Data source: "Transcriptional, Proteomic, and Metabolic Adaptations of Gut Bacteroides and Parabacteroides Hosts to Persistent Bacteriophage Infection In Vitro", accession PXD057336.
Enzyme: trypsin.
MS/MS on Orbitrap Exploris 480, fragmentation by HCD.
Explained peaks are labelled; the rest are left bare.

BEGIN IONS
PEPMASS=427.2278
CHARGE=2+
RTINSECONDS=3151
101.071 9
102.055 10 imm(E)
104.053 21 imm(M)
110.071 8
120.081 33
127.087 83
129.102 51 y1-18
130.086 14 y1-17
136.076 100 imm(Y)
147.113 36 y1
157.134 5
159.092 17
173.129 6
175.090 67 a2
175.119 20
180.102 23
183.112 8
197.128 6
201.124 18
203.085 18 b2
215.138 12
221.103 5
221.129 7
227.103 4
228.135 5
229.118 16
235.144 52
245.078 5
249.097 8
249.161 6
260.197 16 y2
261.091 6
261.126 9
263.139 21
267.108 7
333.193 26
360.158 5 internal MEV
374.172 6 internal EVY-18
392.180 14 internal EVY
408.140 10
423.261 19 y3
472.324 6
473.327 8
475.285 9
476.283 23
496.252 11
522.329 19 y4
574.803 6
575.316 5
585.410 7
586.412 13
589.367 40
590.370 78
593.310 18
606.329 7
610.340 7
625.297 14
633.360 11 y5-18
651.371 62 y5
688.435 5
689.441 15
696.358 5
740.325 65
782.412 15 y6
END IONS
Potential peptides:
- AMEVYLK [99%]
PTMs: none; Theoretical neutral mass: 852.4415 Da; Error: -0.6 ppm; Share of listed intensity explained: 38%; Bond coverage: 6 of 6; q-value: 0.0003; Neutral mass: 852.441 Da